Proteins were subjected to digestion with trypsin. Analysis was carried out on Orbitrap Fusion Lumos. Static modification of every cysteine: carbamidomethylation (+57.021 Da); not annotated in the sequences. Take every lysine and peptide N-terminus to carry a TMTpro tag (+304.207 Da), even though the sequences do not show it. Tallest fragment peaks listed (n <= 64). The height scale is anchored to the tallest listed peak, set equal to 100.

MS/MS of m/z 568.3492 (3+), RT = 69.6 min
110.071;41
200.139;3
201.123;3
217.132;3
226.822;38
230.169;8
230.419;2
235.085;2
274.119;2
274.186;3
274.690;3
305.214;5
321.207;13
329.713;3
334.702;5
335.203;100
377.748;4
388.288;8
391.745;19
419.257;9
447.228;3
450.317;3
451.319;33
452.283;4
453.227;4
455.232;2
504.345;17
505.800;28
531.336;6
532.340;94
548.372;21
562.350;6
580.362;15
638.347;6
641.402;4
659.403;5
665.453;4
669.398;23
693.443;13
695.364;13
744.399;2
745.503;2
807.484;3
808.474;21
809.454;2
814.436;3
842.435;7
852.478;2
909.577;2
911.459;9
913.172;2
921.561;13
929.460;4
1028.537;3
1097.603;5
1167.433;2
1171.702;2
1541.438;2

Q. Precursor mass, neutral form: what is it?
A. 1702.026 Da. Working: subtract the proton mass 1.00728 from the m/z, then multiply by 3.

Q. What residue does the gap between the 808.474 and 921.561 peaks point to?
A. Subtraction gives 113.087, which matches the residue mass of leucine or isoleucine (L/I) (113.084).

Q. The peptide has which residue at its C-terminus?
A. Lysine (K).

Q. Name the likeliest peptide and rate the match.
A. GGIHIIDLQ[+0.9840]K
Posterior probability: 0.99
Alternative assignments: none

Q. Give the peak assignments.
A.
335.203 → b4²⁺
532.340 → b3
110.071 → imm H
451.319 → y1
505.800 → b7²⁺
669.398 → b4
808.474 → y4
391.745 → b5²⁺
504.345 → a3
580.362 → y2
693.443 → y3
921.561 → y5
419.257 → b2
562.350 → y2-H2O
305.214 → intact tag
641.402 → a4
1171.702 → y7

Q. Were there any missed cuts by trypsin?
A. No, none.

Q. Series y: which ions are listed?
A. y1, y2, y3, y4, y5 and y7.